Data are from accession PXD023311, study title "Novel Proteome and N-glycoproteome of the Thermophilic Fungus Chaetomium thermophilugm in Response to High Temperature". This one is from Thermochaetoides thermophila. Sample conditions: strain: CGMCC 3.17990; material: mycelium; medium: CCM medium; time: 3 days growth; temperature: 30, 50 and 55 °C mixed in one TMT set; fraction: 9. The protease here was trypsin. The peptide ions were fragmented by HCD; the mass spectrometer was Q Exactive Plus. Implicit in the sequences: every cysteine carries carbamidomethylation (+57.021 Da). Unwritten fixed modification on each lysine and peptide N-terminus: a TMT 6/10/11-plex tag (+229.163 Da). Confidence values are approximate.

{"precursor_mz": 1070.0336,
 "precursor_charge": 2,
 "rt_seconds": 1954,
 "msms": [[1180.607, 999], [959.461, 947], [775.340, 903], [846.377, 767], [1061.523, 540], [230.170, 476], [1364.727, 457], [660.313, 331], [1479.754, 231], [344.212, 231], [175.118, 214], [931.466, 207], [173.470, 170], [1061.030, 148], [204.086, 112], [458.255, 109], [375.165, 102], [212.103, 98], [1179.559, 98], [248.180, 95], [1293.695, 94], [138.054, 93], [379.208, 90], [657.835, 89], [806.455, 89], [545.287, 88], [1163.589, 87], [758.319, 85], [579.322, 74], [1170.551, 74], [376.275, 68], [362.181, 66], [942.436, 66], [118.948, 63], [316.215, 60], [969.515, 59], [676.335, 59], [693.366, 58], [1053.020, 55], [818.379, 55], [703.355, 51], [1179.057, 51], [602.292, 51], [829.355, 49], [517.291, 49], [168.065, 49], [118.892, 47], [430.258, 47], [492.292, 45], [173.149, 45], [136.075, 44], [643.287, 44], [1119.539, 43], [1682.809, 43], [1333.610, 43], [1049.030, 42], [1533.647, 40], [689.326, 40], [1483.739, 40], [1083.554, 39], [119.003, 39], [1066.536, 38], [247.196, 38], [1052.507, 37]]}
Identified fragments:
* 175.118 = y1
* 379.208 = y3
* 492.292 = y4
* 579.322 = y5
* 693.366 = y6
* 806.455 = y7
* 969.515 = y8
* 1083.554 = y9
* 1180.607 = y10
* 1293.695 = y11
* 1364.727 = y12
* 1479.754 = y13
* 344.212 = b1
* 458.255 = b2
* 545.287 = b3
* 660.313 = b4
* 775.340 = b5
* 846.377 = b6
* 959.461 = b7
* 1170.551 = b9
* 1333.610 = b10
* 362.181 = y3-17
* 676.335 = y6-17
* 1066.536 = y9-17
* 1163.589 = y10-17
* 643.287 = b4-17
* 758.319 = b5-17
* 829.355 = b6-17
* 942.436 = b7-17
* 316.215 = a1
* 430.258 = a2
* 517.291 = a3
* 818.379 = a6
* 931.466 = a7
* 1061.030 = precursor-18^2+
* 1061.523 = precursor-17^2+
* 212.103 = int(PN)
* 375.165 = int(PNY)
* 602.292 = int(PNYLN)
* 689.326 = int(PNYLNS)
* 136.075 = imm Y
* 230.170 = tag ion
Proposed sequence: NNSDDAIPNYLNSLGFR
Probability: 99%
Close rivals: none in contention
PTMs: only the fixed ones | Elemental formula: C90[13C]4H144N25[15N]O31 | Precursor error: -3.2 ppm | Matched intensity: 86% | Source protein: Signal peptidase complex subunit 2 (CTHT_0009190, G0S091) | Location: 18-34 | Taxon: Chaetomium thermophilum | Observed mass: 2138.053 Da | Order not fixed by the main ion series: G15-F16